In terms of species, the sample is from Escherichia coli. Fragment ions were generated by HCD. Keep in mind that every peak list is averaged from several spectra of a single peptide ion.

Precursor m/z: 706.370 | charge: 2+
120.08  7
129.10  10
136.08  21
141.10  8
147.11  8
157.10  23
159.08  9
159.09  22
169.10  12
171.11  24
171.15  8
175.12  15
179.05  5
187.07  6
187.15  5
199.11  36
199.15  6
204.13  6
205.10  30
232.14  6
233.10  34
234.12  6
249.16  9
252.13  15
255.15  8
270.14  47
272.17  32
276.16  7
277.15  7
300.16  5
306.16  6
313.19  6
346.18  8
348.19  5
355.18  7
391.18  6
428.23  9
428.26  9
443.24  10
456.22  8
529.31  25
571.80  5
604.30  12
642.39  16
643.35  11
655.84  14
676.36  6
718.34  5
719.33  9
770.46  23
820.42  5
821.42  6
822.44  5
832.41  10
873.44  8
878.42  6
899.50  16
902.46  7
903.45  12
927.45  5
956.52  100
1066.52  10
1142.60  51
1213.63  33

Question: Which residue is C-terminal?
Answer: Arginine, written R.

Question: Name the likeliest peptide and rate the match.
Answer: TPAWGEQITGVPR - 0.99

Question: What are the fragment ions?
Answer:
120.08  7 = ?
129.10  10 = internal GV-CO
136.08  21 = ?
141.10  8 = internal PA-CO
147.11  8 = ?
157.10  23 = internal GV
159.08  9 = internal TG
159.09  22 = W immonium
169.10  12 = internal PA
171.11  24 = a2
171.15  8 = ?
175.12  15 = y1
179.05  5 = ?
187.07  6 = internal GE
187.15  5 = ?
199.11  36 = b2
199.15  6 = ?
204.13  6 = ?
205.10  30 = ?
232.14  6 = ?
233.10  34 = ?
234.12  6 = ?
249.16  9 = ?
252.13  15 = b3-H2O
255.15  8 = y2-NH3
270.14  47 = b3
272.17  32 = y2
276.16  7 = ?
277.15  7 = ?
300.16  5 = ?
306.16  6 = ?
313.19  6 = y6-NH3++
346.18  8 = ?
348.19  5 = ?
355.18  7 = internal PAW
391.18  6 = ?
428.23  9 = a4
428.26  9 = y4
443.24  10 = ?
456.22  8 = b4
529.31  25 = y5
571.80  5 = y10++
604.30  12 = ?
642.39  16 = y6
643.35  11 = ?
655.84  14 = y12++
676.36  6 = ?
718.34  5 = ?
719.33  9 = ?
770.46  23 = y7
820.42  5 = ?
821.42  6 = ?
822.44  5 = ?
832.41  10 = ?
873.44  8 = ?
878.42  6 = ?
899.50  16 = y8
902.46  7 = ?
903.45  12 = ?
927.45  5 = ?
956.52  100 = y9
1066.52  10 = ?
1142.60  51 = y10
1213.63  33 = y11